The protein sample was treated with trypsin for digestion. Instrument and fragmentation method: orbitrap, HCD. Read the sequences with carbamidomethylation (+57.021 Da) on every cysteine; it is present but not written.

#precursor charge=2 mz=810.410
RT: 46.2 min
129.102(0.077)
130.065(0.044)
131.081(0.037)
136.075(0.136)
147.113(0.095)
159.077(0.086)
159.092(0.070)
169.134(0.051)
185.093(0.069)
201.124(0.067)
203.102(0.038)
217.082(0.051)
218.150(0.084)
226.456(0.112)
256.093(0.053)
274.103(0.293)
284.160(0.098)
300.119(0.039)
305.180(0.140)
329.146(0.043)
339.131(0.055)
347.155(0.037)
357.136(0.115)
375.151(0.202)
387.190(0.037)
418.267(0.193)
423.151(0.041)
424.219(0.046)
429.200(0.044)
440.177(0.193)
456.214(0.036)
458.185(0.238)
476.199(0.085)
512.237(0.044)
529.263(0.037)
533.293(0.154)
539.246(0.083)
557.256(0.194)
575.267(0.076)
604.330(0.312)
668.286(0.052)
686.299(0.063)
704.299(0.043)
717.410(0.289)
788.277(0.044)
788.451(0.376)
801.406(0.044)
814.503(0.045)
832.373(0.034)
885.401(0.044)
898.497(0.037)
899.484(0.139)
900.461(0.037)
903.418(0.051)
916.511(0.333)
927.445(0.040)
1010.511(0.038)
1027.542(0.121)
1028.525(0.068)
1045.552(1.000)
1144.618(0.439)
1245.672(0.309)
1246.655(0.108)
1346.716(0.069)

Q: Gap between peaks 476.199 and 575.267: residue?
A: The residue mass of valine (V) is 99.068, which matches the gap of 99.068.

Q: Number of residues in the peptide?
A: 16 residues.

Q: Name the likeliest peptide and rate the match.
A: TGDTTVEQAIADLSAK
How sure: almost certain

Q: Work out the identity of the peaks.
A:
m/z 129.10: y1-H2O
m/z 131.08: a2
m/z 147.11: y1
m/z 159.08: b2
m/z 185.09: internal TT-H2O
m/z 201.12: y2-NH3
m/z 203.10: internal TT
m/z 217.08: internal DT
m/z 218.15: y2
m/z 256.09: b3-H2O
m/z 274.10: b3
m/z 305.18: y3
m/z 329.15: internal EQA
m/z 347.16: a4
m/z 357.14: b4-H2O
m/z 375.15: b4
m/z 387.19: internal ADLS
m/z 418.27: y4
m/z 458.19: b5-H2O
m/z 476.20: b5
m/z 533.29: y5
m/z 557.26: b6-H2O
m/z 575.27: b6
m/z 604.33: y6
m/z 686.30: b7-H2O
m/z 717.41: y7
m/z 788.45: y8
m/z 801.41: precursor-H2O(2+)
m/z 832.37: b8
m/z 885.40: b9-H2O
m/z 898.50: y9-H2O
m/z 899.48: y9-NH3
m/z 916.51: y9
m/z 1027.54: y10-H2O
m/z 1028.53: y10-NH3
m/z 1045.55: y10
m/z 1144.62: y11
m/z 1245.67: y12
m/z 1346.72: y13

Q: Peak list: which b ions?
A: b2, b3, b4, b5, b6 and b8.

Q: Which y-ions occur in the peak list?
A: y1, y2, y3, y4, y5, y6, y7, y8, y9, y10, y11, y12 and y13.

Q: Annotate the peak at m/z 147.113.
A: m/z 147.113 corresponds to y1, i.e. the last residue (K), charge 1+.